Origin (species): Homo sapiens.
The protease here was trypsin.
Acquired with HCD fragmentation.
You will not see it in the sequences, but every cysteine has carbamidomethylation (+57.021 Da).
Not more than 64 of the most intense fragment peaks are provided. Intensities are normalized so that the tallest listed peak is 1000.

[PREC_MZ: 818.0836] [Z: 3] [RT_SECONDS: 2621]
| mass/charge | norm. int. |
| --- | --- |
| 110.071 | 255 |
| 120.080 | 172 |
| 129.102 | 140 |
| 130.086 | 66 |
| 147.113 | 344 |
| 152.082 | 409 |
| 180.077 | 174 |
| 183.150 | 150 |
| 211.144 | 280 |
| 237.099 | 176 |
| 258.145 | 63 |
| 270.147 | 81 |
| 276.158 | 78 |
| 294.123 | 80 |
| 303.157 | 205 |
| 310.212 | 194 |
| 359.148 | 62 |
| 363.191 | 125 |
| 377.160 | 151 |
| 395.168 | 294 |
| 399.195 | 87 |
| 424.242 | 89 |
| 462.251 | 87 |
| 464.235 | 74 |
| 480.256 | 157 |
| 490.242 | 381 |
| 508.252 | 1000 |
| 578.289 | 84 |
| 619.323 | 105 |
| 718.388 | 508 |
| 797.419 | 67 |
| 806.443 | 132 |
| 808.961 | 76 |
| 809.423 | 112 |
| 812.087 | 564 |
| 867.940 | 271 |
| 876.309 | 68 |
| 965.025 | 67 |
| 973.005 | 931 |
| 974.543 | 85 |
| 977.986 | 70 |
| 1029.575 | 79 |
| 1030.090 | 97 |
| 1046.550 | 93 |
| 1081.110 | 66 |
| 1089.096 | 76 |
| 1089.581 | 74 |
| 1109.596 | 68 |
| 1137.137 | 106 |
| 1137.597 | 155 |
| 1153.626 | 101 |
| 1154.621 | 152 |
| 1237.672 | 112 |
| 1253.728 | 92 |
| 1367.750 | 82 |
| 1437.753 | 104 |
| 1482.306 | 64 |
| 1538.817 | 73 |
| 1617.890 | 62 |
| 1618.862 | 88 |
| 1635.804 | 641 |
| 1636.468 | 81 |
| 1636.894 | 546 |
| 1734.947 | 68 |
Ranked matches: {"(ac)-HGGTIPIVPTAEFQDRISGASEK": "99%"}
Mods: acetylation on the N-terminus
Monoisotopic mass: 2451.2394 Da
Precursor error: -4.3 ppm
Explained intensity: 70%
Bond coverage: 14 of 22
Source protein: Glutamate dehydrogenase 1, mitochondrial (GLUD1, P00367)
Protein positions: 481-503
Neutral mass: 2451.229 Da
Ion assignments: 110.071 = H immonium, 120.080 = F immonium, 129.102 = y1-H2O, 130.086 = y1-NH3, 147.113 = y1, 152.082 = a1, 180.077 = b1, 183.150 = IP-CO internal, 211.144 = IP internal, 237.099 = b2, 258.145 = y2-H2O, 270.147 = PTA internal, 276.158 = y2, 294.123 = b3, 303.157 = b6++, 310.212 = PIV internal, 363.191 = y3, 377.160 = b4-H2O, 395.168 = b4, 424.242 = y8++, 480.256 = a5, 490.242 = b5-H2O, 508.252 = b5, 578.289 = y6, 619.323 = y11++, 718.388 = b7, 812.087 = precursor-H2O+++, 867.940 = y16++, 973.005 = y18++, 1635.804 = y15